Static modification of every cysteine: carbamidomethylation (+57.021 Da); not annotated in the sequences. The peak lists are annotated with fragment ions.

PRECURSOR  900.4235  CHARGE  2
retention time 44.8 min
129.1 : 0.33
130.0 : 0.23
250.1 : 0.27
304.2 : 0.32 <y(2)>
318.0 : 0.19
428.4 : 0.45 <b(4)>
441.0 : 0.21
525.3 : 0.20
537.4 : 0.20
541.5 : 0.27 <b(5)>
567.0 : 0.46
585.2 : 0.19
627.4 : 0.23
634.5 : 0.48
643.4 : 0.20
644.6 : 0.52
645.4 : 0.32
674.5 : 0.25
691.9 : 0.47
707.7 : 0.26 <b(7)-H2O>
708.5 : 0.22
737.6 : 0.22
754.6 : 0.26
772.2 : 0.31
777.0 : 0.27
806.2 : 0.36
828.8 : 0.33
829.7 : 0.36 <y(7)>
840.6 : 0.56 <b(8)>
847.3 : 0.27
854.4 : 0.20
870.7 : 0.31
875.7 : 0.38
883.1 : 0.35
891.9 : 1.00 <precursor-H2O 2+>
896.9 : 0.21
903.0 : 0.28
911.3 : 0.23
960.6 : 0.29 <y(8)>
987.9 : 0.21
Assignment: GRVDILADMSGHDEER
Confidence: 90%
PTMs: none; Chemical formula: C72H118N24O28S; Calculated monoisotopic mass: 1798.8268 Da; Matched intensity: 28%; Cleavages seen: 5 of 15; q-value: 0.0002; Order not shown by the fragments: G1-D4, L6-D8, S10-E14, E15-R16

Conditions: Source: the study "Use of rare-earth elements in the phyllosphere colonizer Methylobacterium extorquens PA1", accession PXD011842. The analysed material came from Methylorubrum extorquens PA1. The protease used was trypsin. Mass spectrometer Orbitrap Fusion, fragmentation HCD. Expect fragment mass errors of up to 0.5 m/z.